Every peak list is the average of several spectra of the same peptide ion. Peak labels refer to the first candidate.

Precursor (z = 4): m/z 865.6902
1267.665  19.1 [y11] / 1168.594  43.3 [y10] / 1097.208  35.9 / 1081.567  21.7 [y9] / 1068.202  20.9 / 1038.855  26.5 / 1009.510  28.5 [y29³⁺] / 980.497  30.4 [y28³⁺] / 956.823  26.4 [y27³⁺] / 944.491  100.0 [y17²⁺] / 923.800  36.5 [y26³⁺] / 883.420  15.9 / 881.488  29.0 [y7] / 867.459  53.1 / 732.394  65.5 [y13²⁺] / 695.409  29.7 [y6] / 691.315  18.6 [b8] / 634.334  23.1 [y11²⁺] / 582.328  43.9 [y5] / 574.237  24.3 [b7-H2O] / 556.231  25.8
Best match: ATSSSSAVSEATGVHTVPPTEPVVSAEWLHANLK (0.90)
Modifications: none
Chemical formula: C151H239N41O52
Monoisotopic mass: 3458.7318 Da
Intensity explained: 75%
Backbone bonds with an ion: 12 of 33
Order not fixed by the main ion series: A1-S5, S9-V17, P18-E21, P22-V23, A26-E27, H30-K34

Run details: This one is from Zea mays. Fragmentation method: CID.